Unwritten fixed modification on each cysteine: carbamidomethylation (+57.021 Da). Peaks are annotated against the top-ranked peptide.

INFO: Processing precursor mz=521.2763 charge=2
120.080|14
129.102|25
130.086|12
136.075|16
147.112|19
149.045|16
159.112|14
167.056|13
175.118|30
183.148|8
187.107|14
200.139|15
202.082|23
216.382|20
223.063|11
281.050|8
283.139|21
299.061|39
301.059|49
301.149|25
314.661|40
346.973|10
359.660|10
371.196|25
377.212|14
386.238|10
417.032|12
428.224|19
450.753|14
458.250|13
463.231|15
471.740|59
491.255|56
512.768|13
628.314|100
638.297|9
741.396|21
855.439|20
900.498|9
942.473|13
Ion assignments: y1 +R (175.118) | y3 +TT (377.212) | y4 +N (491.255) | y5 +H (628.314) | y5^2+ (314.661) | y6 +I (741.396) | y7 +N (855.439) | y7^2+ (428.224) | y8 +S (942.473) | y8^2+ (471.740) | b2 +VS (187.107) | b3 +N (301.149) | y8-NH3^2+ (463.231) | b3-H2O (283.139) | a2 (159.112) | int(SN) (202.082)
First choice: VSNIHNTTR
Probability: 99%
Runners-up: none found
Modified residues: none
Molecular formula: C42H72N16O15
Error: +1.7 ppm
Matched intensity: 55%
Termini: one end was not made by the enzyme
Order not shown by the fragments: none

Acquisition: The digestion used trypsin. Data were collected with HCD fragmentation on Q Exactive HF.